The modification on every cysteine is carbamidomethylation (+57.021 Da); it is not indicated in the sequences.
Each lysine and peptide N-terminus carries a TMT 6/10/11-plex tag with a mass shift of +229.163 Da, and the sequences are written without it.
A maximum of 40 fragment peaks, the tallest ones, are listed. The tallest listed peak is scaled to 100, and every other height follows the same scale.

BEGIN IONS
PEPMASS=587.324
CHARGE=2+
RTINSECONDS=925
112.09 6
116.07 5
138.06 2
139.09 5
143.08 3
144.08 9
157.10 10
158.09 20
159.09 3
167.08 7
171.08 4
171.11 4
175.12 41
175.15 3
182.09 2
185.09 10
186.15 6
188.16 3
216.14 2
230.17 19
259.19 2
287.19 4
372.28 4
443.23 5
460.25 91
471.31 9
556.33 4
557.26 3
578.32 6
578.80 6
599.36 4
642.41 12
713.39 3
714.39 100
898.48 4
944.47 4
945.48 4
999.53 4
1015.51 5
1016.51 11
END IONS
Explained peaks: [(112.09, "imm(R-NH3)"), (157.10, "internal-PS-CO"), (158.09, "y1-NH3"), (167.08, "internal-PS-H2O"), (175.12, "y1"), (185.09, "internal-PS"), (230.17, "tag ion"), (259.19, "a1"), (287.19, "b1"), (372.28, "a2"), (443.23, "y4-NH3"), (460.25, "y4"), (471.31, "b3"), (557.26, "y5-H2O"), (578.32, "prec-H2O^2+"), (599.36, "b4"), (714.39, "b5"), (898.48, "b7"), (999.53, "b8")]
Likeliest peptide: GLAQDPSTR, probability 98%
Modified residues: only the fixed ones; Measured neutral mass: 1172.633 Da; Residues the ladder does not order: L2-A3, P6-S7

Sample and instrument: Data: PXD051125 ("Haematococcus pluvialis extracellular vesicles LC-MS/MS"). Recorded for this sample: organism: Haematococcus pluvialis; material: extracellular vesicles from culture medium; treatment: high light (350 µmol/m2/s) and sodium acetate (45 mM) stress; extract: exosome protein extraction kit, tryptic peptides; method: TMT labelling, HPLC fractionation, LC-MS/MS. Enzymatic digestion was performed using trypsin.